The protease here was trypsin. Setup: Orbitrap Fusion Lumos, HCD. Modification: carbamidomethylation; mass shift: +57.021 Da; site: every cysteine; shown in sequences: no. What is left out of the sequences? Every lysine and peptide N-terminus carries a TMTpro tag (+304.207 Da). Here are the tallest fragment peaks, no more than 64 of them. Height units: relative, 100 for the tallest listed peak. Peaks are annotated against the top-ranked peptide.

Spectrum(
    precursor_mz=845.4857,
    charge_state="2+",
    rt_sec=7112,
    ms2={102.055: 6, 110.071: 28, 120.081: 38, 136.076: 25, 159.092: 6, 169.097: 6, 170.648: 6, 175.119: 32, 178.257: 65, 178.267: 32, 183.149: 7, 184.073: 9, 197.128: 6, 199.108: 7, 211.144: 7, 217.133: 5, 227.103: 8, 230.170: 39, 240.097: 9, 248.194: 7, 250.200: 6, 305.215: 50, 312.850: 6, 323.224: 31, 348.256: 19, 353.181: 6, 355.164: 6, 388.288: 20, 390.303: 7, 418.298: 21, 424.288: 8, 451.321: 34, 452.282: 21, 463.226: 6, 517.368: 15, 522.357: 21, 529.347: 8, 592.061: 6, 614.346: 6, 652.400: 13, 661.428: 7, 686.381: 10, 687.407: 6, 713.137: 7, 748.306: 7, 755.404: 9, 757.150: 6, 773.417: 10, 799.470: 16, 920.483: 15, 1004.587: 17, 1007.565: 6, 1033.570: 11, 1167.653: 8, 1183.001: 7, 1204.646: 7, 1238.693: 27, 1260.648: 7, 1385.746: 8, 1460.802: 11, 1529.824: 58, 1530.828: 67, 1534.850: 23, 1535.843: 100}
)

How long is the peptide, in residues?
11 residues in total.

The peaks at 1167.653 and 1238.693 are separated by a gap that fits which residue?
The two peaks differ by 71.040; this matches alanine (A), residue mass 71.037.

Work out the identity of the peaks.
305.215: tag ion, 120.081: Imm-F, 175.119: y1, 1238.693: y10, 136.076: Imm-Y, 452.282: b1, 1004.587: y8, 920.483: b5, 1033.570: b6, 773.417: b4, 686.381: b3, 755.404: b4-H2O, 424.288: a1, 1167.653: y9, 529.347: y4, 1385.746: b9-NH3

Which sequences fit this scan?
FAYSFLQQLIR [confident]

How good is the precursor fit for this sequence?
The calculated m/z comes out at 845.4860, for an error of -0.4 ppm.

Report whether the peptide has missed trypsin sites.
No missed cleavages.

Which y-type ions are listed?
y1, y4, y8, y9 and y10.